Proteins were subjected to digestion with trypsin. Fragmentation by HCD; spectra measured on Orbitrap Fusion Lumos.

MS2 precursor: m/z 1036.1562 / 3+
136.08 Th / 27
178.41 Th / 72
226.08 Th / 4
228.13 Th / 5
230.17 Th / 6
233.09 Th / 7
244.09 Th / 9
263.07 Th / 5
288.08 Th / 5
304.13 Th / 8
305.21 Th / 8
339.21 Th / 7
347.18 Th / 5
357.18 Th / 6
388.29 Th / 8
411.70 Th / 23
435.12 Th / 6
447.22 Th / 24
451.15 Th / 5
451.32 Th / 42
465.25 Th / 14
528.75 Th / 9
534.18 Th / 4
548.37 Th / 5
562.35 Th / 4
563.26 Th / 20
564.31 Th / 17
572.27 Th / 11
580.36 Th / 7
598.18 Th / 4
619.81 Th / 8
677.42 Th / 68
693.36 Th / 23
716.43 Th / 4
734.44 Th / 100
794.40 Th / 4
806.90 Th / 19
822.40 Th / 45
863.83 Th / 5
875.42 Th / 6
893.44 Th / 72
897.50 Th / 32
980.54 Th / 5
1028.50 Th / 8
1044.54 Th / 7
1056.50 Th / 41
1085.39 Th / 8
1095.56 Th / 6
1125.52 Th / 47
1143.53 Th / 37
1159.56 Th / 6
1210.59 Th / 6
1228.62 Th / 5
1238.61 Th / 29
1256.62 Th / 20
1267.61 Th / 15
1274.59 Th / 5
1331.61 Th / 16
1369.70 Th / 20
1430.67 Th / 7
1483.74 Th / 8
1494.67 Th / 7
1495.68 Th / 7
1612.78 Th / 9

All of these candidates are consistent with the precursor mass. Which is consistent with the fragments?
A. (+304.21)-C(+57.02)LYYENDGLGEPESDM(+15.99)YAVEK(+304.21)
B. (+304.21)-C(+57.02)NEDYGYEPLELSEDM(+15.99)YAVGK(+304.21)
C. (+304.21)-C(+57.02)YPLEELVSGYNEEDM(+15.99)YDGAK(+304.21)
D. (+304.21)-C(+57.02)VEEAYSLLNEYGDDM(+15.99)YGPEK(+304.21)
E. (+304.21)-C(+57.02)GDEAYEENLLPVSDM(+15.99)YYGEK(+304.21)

Option D, (+304.21)-C(+57.02)VEEAYSLLNEYGDDM(+15.99)YGPEK(+304.21).

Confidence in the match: high, 99%
What each peak is: immonium Y 136.08, NE-H2O internal 226.08, LN internal 228.13, NE internal 244.09, DM(+15.99) internal 263.07, GDD internal 288.08, intact tag 305.21, y3++ 339.21, LNE internal 357.18, GDDM(+15.99) internal 435.12, YGDD internal 451.15, y1 451.32, b1 465.25, y2-H2O 562.35, b2 564.31, y2 580.36, y3 677.42, b3 693.36, y4-H2O 716.43, y4 734.44, a4 794.40, b4 822.40, b5-H2O 875.42, b5 893.44, y5 897.50, y6-CH4SO 980.54, a6 1028.50, y6 1044.54, b6 1056.50, y7-CH4SO 1095.56, b7-H2O 1125.52, b7 1143.53, y7 1159.56, y8-CH4SO 1210.59, a8 1228.62, b8-H2O 1238.61, b8 1256.62, y9-CH4SO 1267.61, y8 1274.59, y9 1331.61, b9 1369.70, y10-CH4SO 1430.67, b10 1483.74, y10 1494.67, y10 isotope 1495.68, b11 1612.78